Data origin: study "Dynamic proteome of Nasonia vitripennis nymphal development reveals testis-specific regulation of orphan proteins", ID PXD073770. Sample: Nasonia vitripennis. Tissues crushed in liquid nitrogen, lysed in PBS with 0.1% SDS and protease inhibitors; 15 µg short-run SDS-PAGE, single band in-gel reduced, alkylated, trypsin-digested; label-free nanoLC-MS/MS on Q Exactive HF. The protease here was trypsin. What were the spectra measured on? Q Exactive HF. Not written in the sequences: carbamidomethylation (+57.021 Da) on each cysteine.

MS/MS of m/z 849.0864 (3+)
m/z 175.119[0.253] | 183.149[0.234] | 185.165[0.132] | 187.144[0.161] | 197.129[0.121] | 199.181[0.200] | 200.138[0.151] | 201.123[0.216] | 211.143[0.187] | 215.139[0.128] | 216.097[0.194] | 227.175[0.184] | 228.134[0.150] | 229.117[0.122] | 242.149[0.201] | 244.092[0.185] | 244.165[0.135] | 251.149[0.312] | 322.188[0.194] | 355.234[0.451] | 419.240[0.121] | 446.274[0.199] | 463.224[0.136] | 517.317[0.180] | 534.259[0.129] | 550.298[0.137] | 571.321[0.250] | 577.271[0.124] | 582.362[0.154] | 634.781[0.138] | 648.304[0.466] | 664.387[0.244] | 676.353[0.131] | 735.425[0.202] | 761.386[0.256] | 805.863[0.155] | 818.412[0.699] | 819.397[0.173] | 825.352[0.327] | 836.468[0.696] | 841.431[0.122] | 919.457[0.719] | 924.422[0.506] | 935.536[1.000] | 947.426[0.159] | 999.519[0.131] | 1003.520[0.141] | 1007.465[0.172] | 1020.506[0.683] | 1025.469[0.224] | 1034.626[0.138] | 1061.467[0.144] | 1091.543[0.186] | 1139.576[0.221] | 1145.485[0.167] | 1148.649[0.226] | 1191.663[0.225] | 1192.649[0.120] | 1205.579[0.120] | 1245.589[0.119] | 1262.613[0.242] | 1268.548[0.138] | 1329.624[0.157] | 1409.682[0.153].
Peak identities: {"y8": 935.536, "y7": 836.468, "b8": 924.422, "b7": 825.352, "b2": 251.149, "y5": 664.387, "y10": 1148.649, "b9": 1025.469, "y6": 735.425, "y3": 446.274, "b3": 322.188, "y4": 517.317, "b9-H2O": 1007.465, "b14 2+": 805.863, "b11": 1268.548, "b11 2+": 634.781, "b5": 550.298}
ID: LHAVECDVTNEENVVTAFAWIK (prob. 99%)
Modifications: only the fixed ones | Formula: C113H173N29O36S | Monoisotopic mass: 2544.2319 Da | Precursor error: +2.2 ppm | Cleavages seen: 14 of 21 | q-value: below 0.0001 | Measured neutral mass: 2544.237 Da